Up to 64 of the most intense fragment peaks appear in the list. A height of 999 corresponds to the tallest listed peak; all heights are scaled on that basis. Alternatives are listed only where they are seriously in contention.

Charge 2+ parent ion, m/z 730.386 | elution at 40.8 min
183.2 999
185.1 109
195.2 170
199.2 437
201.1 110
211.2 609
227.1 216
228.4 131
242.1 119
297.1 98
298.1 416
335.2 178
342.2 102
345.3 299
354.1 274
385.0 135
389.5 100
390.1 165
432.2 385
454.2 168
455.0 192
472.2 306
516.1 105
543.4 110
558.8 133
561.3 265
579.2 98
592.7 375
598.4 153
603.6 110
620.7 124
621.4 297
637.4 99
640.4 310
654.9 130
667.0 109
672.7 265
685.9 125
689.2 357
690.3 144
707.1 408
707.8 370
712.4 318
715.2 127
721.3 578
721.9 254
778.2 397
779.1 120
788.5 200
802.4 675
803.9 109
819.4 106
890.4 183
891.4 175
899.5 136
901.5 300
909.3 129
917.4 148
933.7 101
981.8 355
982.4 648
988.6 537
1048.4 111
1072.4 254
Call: PLSSSSVLQESPTK
Reliability: high, 99%
PTMs: none | Formula: C62H106N16O24 | Share of listed intensity explained: 42% | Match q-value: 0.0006 | Protein match: Zinc finger CCCH domain-containing protein 11A (Zc3h11a, Q6NZF1) | Residues: 667-680 | Species: Mus musculus | Order taken from the database: P1-L2, P12-K14
Peak annotations:
| m/z | ion |
|---|---|
| 183.2 | a2 |
| 802.4 | y7 |
| 211.2 | b2 |
| 721.3 | prec-18^2 |
| 988.6 | y9 |
| 298.1 | b3 |
| 432.2 | y4 |
| 689.2 | y6 |
| 640.4 | b7-18 |
| 472.2 | b5 |
| 901.5 | y8 |
| 345.3 | y3 |
| 561.3 | y5 |
| 454.2 | b5-18 |
| 690.3 | y6 iso1 |
| 899.5 | b9 |
| 385.0 | b4 |

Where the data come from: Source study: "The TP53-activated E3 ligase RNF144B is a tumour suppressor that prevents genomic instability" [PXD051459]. Source organism: Mus musculus. Sample details: material: oncogene-expressing (E1A, HRas G12V) mouse embryonic fibroblasts; genotype: Rnf144b knockdown (shRNA); medium: DMEM with 10% FBS. The protease here was trypsin. Mass spectrometer Orbitrap Eclipse, fragmentation HCD. Fragments were measured at unit resolution, so match them within 0.5 m/z.